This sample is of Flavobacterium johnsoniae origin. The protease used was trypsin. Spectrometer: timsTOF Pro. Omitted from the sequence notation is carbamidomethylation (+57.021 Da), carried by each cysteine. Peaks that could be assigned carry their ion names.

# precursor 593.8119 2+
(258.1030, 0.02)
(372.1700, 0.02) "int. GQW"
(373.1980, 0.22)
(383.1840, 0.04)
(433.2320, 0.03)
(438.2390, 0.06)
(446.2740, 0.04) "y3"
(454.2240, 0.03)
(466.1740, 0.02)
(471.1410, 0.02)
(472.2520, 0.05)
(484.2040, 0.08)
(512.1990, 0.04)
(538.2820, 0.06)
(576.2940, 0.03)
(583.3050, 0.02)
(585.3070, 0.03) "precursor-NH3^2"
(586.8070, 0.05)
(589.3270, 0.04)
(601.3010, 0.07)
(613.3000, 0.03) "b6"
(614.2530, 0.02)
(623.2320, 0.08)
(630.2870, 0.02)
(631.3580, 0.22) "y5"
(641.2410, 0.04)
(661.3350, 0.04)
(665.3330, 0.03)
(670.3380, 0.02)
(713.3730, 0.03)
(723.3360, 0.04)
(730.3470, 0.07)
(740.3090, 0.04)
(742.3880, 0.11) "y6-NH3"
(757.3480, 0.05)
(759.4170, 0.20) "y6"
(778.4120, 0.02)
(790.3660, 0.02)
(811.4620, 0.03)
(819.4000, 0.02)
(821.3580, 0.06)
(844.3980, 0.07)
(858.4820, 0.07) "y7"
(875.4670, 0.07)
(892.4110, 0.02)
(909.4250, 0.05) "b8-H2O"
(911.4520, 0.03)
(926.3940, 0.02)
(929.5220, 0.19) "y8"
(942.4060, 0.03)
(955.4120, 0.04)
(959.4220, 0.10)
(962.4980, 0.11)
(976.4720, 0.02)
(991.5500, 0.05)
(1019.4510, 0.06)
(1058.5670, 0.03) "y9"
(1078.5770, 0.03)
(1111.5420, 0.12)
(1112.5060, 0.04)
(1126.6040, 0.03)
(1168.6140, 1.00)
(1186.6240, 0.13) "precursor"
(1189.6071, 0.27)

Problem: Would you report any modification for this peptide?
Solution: No modification to report.

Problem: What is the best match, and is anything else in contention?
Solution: QEAVQGQWIK
Confidence: almost certain

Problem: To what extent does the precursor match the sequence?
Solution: The calculated m/z equals 593.8144; accordingly, the error equals -4.2 ppm.

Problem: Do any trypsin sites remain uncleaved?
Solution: Missed sites: 0.